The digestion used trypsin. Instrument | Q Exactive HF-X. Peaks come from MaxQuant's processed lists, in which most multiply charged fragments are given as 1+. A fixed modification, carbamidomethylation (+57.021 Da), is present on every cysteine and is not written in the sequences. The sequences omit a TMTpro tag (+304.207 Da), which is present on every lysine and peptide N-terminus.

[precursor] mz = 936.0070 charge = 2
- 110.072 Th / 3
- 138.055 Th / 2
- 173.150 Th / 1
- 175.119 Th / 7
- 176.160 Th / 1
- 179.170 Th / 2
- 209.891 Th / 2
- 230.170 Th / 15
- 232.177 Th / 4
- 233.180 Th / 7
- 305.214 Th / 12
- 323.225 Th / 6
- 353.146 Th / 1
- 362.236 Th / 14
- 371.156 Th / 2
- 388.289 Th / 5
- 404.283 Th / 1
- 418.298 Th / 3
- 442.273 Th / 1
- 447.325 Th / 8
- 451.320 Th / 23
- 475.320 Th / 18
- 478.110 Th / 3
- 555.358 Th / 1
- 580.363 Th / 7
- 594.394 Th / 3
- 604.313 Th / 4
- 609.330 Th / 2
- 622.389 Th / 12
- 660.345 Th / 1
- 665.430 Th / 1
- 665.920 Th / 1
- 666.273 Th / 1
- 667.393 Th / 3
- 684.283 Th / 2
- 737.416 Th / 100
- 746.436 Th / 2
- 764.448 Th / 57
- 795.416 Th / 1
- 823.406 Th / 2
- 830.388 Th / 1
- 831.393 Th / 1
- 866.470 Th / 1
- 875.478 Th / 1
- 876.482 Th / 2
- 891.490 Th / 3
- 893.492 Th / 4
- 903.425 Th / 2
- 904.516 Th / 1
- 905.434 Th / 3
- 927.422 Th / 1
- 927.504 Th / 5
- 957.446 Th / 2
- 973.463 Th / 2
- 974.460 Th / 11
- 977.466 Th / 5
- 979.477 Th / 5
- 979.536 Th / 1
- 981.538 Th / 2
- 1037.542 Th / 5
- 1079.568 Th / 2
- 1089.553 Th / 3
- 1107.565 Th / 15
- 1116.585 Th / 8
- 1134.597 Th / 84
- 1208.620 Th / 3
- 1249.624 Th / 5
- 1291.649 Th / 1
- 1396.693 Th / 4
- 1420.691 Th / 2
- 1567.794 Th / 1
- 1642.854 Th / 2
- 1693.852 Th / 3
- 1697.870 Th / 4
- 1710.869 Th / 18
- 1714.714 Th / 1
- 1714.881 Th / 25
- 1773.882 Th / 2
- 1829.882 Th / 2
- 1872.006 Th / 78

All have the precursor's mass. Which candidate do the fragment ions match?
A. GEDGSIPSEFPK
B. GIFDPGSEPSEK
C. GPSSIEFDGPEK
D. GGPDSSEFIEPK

Candidate B: GIFDPGSEPSEK. Matching b and y ions: 3 for A, 17 for B, 7 for C and 3 for D.

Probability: 99%
Peak identities:
451.320: y1
580.363: y2
667.393: y3
764.448: y4
893.492: y5
1037.542: y7
1134.597: y8
1249.624: y9
1396.693: y10
362.236: b1
475.320: b2
622.389: b3
737.416: b4
891.490: b6
1107.565: b8
1291.649: b10
1420.691: b11
746.436: y4-H2O
875.478: y5-H2O
1116.585: y8-H2O
1089.553: b8-H2O
447.325: a2
594.394: a3
1079.568: a8
371.156: internal-PGSE
305.214: cleaved tag